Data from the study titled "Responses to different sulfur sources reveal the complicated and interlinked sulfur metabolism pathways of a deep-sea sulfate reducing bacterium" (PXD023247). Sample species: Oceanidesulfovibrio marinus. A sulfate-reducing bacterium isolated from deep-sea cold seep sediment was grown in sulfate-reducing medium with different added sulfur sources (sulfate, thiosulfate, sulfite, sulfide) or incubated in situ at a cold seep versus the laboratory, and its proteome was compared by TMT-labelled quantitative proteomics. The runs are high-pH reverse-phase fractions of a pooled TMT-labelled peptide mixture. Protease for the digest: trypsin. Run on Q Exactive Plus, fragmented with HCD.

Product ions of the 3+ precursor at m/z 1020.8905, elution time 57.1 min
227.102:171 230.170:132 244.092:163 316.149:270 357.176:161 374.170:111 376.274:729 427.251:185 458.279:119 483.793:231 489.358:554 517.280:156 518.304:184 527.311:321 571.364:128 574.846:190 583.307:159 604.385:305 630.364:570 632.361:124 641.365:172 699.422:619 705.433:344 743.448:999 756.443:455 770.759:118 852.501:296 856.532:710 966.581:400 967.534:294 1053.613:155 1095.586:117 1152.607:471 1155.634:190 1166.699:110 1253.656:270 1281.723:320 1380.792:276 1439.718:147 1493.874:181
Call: [+229.1629]-IDLQGPLSLDVLQDATGQDFTDLK[+229.1629] (prob. 0.99)
Elemental formula: C130[13C]8H224N30[15N]2O45
Calculated monoisotopic mass: 3059.6432 Da
Error: +2.1 ppm
Explained intensity: 60%
Cleavages seen: 20 of 23
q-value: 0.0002
Organism: Oceanidesulfovibrio marinus
Observed mass: 3059.650 Da
Stretches of unproven order: I1-D2, P6-L7, D14-A15
Fragment annotation: 376.274 = y1 | 699.422 = b4 | 489.358 = y2 | 1152.607 = y8 | 756.443 = b5 | 966.581 = b7 | 705.433 = y4 | 1281.723 = b10 | 604.385 = y3 | 852.501 = y5 | 967.534 = y6 | 1380.792 = b11 | 1253.656 = y9 | 316.149 = int SLD | 1493.874 = b12 | 244.092 = int QD | 357.176 = int DLQ | 1053.613 = b8 | 1439.718 = y11 | 230.170 = cleaved tag | 571.364 = b3 | 458.279 = b2 | 1095.586 = y7 | 1166.699 = b9